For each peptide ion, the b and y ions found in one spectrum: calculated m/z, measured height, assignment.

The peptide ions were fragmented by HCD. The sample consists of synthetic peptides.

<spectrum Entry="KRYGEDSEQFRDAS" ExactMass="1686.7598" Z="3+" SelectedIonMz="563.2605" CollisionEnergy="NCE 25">
<mz>375.1825 483.2198 547.2491 595.2834 723.3420 791.8658</mz>
<intensity>999 666 666 666 666 666</intensity>
<ion>"b6++" "b8++" "b9++" "y5" "y6" "b13++"</ion>
</spectrum>

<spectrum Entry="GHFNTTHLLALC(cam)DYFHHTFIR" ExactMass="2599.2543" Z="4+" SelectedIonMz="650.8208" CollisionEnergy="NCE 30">
<mz>175.1190 195.0876 288.2030 337.1927 342.1561 398.1803 405.7221 435.2714 454.7223 479.2563 511.2643 536.3191 546.7829 557.2466 560.7880 603.3250 618.3015 643.3018 648.3297 658.2944 673.3780 698.3168 740.8537 753.7091 754.8588 790.3774 795.3533 802.7319 810.4370 846.9194 848.4182 903.4614 908.4373 957.5054 971.9909 1021.5214</mz>
<intensity>310 999 30 160 140 839 220 130 500 40 200 300 220 40 220 40 60 50 110 240 609 310 50 140 350 779 190 420 390 559 150 170 60 180 60 40</intensity>
<ion>"y1" "b2" "y2" "y5++" "b3" "b7++" "y6++" "y3" "b8++" "y7++" "b9++" "y4" "b10++" "b5" "y8++" "b11++" "y9++" "b16+++" "y15+++" "b6" "y5" "y10++" "b13++" "y18+++" "y11++" "y12++" "b7" "y19+++" "y6" "y13++" "y20+++" "y14++" "b8" "y7" "y15++" "b9"</ion>
</spectrum>

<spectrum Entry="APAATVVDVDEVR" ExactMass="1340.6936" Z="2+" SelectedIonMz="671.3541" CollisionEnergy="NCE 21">
<mz>169.0972 175.1190 240.1343 274.1874 311.1714 403.2299 412.2191 511.2875 516.2720 518.2569 551.7906 587.3091 610.3559 617.3253 635.8355 725.3828 732.3522 824.4512 831.4207 930.4891 939.4782 1031.5367 1068.5208 1102.5739 1167.5892 1173.6110</mz>
<intensity>310 80 529 220 679 130 420 599 20 140 20 40 260 210 769 120 549 50 999 440 50 539 60 210 20 210</intensity>
<ion>"b2" "y1" "b3" "y2" "b4" "y3" "b5" "b6" "y9++" "y4" "y10++" "y11++" "b7" "y5" "y12++" "b8" "y6" "b9" "y7" "y8" "b10" "y9" "b11" "y10" "b12" "y11"</ion>
</spectrum>